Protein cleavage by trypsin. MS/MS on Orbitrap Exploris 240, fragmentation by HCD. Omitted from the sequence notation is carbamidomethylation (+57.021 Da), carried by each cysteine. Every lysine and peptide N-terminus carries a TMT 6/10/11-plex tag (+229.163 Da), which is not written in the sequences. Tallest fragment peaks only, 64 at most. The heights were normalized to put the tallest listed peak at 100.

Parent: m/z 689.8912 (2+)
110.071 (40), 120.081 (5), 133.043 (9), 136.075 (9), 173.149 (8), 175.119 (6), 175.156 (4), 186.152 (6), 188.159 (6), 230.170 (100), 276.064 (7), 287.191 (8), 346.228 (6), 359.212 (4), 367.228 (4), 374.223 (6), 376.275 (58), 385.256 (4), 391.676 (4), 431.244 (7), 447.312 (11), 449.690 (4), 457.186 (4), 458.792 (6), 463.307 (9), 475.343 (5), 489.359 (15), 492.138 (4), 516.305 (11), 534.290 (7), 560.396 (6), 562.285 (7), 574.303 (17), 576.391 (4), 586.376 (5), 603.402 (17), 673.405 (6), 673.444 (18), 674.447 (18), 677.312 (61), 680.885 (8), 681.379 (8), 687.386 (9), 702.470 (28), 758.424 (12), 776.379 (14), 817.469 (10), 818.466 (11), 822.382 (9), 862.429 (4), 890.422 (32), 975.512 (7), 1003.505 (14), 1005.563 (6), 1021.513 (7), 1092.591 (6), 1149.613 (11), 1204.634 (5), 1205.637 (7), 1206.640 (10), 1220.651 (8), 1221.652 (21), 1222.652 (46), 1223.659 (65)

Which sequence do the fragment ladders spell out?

The precursor appears at m/z 689.8912 with charge 2+; its neutral mass is 1377.768 Da.

y ions in order from the C-terminus, measured from water plus a proton (19.018):
y1 376.275: +357.257 = K(+229.16)
y2 489.359: +113.084 = L/I
y3 603.402: +114.043 = N
y4 702.470: +99.068 = V
y? 1005.563: +303.093 = a gap, left open
y? 1092.591: +87.028 = S
From the final y ion to the whole peptide (MH+): 286.18 = G with the terminal +229.16

b ladder (N-terminus first), start = proton (1.007):
b1 287.191: +286.184 = G with the terminal +229.16
b2 374.223: +87.032 = S
b3 431.244: +57.021 = G
b4 562.285: +131.041 = M
b5 677.312: +115.027 = D
b6 776.379: +99.067 = V
b7 890.422: +114.043 = N
b8 1003.505: +113.083 = L/I
End of the b ladder to MH+ - H2O: 357.26 = K(+229.16)

The spectrum matches GSGMDVNLK, whose calculated mass is 1377.769 Da. Caveat: nothing in these steps tells L from I.

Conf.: very high
Peak identities:
m/z 376.275: y1+ +K
m/z 489.359: y2+ +L
m/z 603.402: y3+ +N
m/z 702.470: y4+ +V
m/z 1005.563: y7+ +GMD
m/z 1092.591: y8+ +S
m/z 287.191: b1+ +G
m/z 374.223: b2+ +S
m/z 431.244: b3+ +G
m/z 562.285: b4+ +M
m/z 677.312: b5+ +D
m/z 776.379: b6+ +V
m/z 890.422: b7+ +N
m/z 1003.505: b8+ +L
m/z 586.376: y3-NH3+
m/z 346.228: a2+
m/z 534.290: a4+
m/z 862.429: a7+
m/z 975.512: a8+
m/z 680.885: parent-H2O++
m/z 681.379: parent-NH3++
m/z 230.170: whole tag